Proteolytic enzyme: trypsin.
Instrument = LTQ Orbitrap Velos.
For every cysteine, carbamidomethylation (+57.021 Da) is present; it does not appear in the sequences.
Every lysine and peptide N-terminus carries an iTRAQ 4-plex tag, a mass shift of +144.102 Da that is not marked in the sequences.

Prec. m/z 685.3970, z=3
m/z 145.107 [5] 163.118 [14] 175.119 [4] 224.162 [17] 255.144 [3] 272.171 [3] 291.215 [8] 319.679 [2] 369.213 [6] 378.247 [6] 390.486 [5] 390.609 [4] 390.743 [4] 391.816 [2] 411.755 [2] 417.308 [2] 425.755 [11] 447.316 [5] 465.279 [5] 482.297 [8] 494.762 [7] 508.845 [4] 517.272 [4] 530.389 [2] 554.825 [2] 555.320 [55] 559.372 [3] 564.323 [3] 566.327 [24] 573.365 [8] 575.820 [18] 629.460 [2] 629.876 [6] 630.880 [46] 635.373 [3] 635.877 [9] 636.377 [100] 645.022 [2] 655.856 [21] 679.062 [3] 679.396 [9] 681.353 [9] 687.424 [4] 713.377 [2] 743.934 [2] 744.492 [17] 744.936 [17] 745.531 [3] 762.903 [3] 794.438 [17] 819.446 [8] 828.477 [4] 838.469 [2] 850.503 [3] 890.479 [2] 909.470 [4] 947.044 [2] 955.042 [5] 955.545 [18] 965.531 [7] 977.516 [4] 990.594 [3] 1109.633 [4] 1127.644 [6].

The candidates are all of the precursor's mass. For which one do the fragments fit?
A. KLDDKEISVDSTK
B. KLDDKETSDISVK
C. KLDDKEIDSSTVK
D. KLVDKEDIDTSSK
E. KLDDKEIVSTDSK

(D)

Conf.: firm, 99%
Fragment assignments: y1 = 291.215 | y2 = 378.247 | b1 = 417.308 | y3 = 465.279 | b5^2 = 508.845 | DKE internal = 517.272 | b2 = 530.389 | y4 = 566.327 | b6^2 = 573.365 | b3 = 629.460 | b7^2 = 630.880 | y9^2 = 655.856 | precursor-18^3 = 679.396 | y5 = 681.353 | b8^2 = 687.424 | b4 = 744.492 | b9^2 = 744.936 | y11^2 = 762.903 | y6 = 794.438 | y12^2 = 819.446 | y7 = 909.470